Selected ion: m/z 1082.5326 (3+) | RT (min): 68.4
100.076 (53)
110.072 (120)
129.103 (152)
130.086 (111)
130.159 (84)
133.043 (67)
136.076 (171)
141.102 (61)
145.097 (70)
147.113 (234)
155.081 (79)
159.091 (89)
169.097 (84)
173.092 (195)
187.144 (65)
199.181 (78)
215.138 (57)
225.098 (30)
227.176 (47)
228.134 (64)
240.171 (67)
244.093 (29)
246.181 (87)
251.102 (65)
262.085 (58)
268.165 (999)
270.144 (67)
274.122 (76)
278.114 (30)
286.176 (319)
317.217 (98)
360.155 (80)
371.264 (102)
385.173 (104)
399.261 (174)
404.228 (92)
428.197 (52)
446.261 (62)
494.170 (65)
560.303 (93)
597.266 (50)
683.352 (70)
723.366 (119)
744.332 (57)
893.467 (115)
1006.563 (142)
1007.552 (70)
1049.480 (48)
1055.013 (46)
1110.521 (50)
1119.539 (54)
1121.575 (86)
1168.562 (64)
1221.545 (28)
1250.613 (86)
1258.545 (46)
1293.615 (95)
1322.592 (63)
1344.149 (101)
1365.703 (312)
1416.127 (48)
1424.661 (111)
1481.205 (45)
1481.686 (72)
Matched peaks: 147.11 y1, 246.18 y2, 317.22 y3, 446.26 y4, 560.30 y5, 723.37 y6, 893.47 y8, 1006.56 y9, 1121.58 y10, 1365.70 y12, 683.35 y12^2, 1055.01 y18^2, 1293.62 y22^2, 1344.15 y23^2, 173.09 b2, 286.18 b3, 399.26 b4, 129.10 y1-18, 130.09 y1-17, 1110.52 y19-17^2, 155.08 b2-18, 268.17 b3-18, 1119.54 b10-18, 145.10 a2, 371.26 a4, 187.14 internal TI-28, 199.18 internal IL-28, 215.14 internal TI, 225.10 internal SH, 227.18 internal IL, 228.13 internal VQ, 244.09 internal NE, 251.10 internal SY, 262.09 internal C[+57.0215]T, 274.12 internal LC[+57.0215], 278.11 internal YN, 360.16 internal PFD, 404.23 internal QFK, 110.07 immonium H, 133.04 immonium C(cam), 136.08 immonium Y
First choice: ATILC[+57.0215]TSYVQFKEDSHPFDLGLYNEAVK - 0.99
Formula: C147H221N35O46S; Theoretical neutral mass: 3244.5751 Da; Precursor error: +0.3 ppm; Cleavages seen: 16 of 27; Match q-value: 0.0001; Protein match: Replication protein A 14 kDa subunit (RPA3, P35244); Location: 77-104; Species: Homo sapiens; Measured neutral mass: 3244.576 Da; Stretches of unproven order: A1-T2, S7-Q10, F11-H16, P17-F18, G21-L22

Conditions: In terms of species, the sample is from Homo sapiens. Proteins were cut into peptides with trypsin. Fragmentation: HCD; instrument: Q Exactive.